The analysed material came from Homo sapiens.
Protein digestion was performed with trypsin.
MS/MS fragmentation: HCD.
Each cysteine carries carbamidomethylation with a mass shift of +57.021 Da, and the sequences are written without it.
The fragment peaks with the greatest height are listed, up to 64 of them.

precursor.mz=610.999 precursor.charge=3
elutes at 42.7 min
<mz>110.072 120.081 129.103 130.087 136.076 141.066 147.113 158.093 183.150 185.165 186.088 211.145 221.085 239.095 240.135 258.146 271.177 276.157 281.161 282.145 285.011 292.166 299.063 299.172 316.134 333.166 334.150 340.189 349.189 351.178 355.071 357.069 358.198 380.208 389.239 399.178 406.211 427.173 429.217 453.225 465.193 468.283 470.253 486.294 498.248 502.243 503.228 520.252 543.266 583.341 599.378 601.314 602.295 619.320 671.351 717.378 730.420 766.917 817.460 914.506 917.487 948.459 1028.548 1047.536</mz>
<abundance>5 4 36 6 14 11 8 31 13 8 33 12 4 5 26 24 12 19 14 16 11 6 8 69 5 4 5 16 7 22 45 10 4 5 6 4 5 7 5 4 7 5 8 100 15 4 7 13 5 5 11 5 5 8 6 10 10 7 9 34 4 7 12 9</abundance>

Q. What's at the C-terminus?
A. Lysine (K).

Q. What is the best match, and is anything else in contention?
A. NALVGGYKNPSMIPIEK (very high)

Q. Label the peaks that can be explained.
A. y1 147.113, y2 276.157, y3 389.239, y4 486.294, y5 599.378, y6 730.420, y8 914.506, y9 1028.548, y13^2 717.378, y14^2 766.917, b2 186.088, b3 299.172, b9 917.487, y1-H2O 129.103, y1-NH3 130.087, y2-H2O 258.146, y4-H2O 468.283, b3-H2O 281.161, b3-NH3 282.145, a2 158.093, a3 271.177, IP-CO internal 183.150, IP internal 211.145, YK internal 292.166, PSM internal 316.134, PIE internal 340.189, GYK internal 349.189, YKN internal 406.211, PSMI internal 429.217, immonium Y 136.076

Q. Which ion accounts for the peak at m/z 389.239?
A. The ion y3 accounts for m/z 389.239: the last 3 residues (IEK), charge 1+.